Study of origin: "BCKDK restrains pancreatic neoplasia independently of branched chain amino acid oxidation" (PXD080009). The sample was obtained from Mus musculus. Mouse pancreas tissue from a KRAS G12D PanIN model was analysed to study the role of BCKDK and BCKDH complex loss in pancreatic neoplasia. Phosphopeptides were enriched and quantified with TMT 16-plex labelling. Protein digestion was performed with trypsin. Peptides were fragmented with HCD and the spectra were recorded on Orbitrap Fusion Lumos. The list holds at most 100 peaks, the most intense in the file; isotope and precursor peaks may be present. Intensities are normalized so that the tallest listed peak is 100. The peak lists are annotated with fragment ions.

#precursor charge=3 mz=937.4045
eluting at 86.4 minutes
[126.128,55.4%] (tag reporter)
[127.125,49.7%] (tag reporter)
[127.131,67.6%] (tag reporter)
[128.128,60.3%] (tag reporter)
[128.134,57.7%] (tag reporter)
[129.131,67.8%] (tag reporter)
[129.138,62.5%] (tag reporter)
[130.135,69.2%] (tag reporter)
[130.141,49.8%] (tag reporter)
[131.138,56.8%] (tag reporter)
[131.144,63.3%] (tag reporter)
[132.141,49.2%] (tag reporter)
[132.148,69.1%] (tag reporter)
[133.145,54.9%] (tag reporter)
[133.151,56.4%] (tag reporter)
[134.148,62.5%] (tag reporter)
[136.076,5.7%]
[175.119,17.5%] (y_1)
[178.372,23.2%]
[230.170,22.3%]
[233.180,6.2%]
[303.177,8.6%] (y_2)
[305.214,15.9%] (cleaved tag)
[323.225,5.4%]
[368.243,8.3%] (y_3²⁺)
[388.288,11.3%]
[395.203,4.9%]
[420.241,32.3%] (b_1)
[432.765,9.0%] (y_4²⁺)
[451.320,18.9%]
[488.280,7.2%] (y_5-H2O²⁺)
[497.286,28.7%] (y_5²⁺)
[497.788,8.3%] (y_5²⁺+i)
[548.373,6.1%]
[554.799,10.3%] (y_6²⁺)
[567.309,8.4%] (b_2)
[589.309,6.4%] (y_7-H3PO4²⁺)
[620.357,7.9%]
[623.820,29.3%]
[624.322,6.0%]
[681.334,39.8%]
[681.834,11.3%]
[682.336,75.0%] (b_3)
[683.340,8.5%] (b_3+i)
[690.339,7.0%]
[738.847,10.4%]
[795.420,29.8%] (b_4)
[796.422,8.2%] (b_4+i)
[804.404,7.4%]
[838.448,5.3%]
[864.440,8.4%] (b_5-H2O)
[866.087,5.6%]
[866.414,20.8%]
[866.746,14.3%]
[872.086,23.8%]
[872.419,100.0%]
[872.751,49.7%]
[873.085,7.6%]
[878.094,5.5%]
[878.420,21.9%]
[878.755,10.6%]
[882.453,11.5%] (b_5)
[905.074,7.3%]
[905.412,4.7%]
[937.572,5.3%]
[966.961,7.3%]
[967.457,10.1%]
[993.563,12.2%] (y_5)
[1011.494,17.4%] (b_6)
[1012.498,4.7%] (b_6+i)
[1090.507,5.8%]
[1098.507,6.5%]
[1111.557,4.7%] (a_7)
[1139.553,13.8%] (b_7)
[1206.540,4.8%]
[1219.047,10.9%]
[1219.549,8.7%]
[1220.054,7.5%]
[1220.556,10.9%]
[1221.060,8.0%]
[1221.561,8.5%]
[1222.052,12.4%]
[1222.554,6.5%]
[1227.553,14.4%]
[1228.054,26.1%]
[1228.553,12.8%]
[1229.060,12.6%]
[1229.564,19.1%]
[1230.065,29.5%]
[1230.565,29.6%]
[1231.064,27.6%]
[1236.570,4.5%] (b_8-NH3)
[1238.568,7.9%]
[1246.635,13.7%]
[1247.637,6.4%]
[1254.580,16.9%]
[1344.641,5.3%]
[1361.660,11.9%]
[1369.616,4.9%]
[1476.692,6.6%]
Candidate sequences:
* [TMTpro]-DFDISEQNDS[Phospho]S[Phospho]DEEK[TMTpro]QR, probability 99%
PTMs: a TMTpro tag on the N-terminus, phosphorylation on S10, phosphorylation on S11 and a TMTpro tag on K15; Formula: C97[13C]14H176N26[15N]4O50P2; Theoretical neutral mass: 2809.1978 Da; Precursor mass error: -2.2 ppm; Matched intensity: 60%; Bonds covered: 13 of 16; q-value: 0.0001; Species: Mus musculus; Observed mass: 2809.192 Da; Stretches of unproven order: N8-S11